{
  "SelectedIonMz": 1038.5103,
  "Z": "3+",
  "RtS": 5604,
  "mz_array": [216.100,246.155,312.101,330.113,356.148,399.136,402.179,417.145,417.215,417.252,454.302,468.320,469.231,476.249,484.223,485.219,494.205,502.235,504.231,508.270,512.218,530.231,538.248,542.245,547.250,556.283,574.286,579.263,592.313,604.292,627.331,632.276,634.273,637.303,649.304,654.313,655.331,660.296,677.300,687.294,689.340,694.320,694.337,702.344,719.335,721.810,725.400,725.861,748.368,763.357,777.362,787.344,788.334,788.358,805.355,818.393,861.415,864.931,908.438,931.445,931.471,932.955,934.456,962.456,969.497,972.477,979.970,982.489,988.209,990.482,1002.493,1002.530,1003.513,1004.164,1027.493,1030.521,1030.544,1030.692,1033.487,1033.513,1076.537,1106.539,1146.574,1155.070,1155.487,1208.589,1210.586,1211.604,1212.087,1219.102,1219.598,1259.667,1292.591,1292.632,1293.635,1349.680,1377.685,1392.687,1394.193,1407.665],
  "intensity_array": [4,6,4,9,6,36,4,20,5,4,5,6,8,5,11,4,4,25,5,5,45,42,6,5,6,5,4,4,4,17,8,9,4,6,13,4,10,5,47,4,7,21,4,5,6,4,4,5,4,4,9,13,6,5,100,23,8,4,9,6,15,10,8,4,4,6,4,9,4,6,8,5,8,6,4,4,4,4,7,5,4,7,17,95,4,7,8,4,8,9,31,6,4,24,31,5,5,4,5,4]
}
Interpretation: CPESLFQPSFLGMEVAGIHETTFNSIMK
Probability: 90%
Mods: none; Calculated monoisotopic mass: 3112.4708 Da; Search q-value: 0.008; Observed mass: 3112.509 Da
Marked peaks: 592.31 y5, 604.29 y10++, 1377.69 y12, 689.34 y12++, 932.96 y17++, 1106.54 y20++, 1155.07 y21++, 1219.10 y22++, 1292.63 y23++, 1392.69 y25++, 1004.16 y27+++, 330.11 b3, 417.15 b4, 530.23 b5, 677.30 b6, 805.36 b7, 1210.59 y22-NH3++, 312.10 b3-H2O, 399.14 b4-H2O, 512.22 b5-H2O, 787.34 b7-H2O, 788.33 b7-NH3, 502.24 a5, 649.30 a6, 777.36 a7, 476.25 int(SLFQ), 574.29 int(PESLF), 702.34 int(PESLFQ)

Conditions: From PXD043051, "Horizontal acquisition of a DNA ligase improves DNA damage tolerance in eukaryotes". Sample species: Adineta vaga. Conditions of this sample: material: whole animal soluble protein extract. The digestion used trypsin. Instrument of acquisition: timsTOF Pro.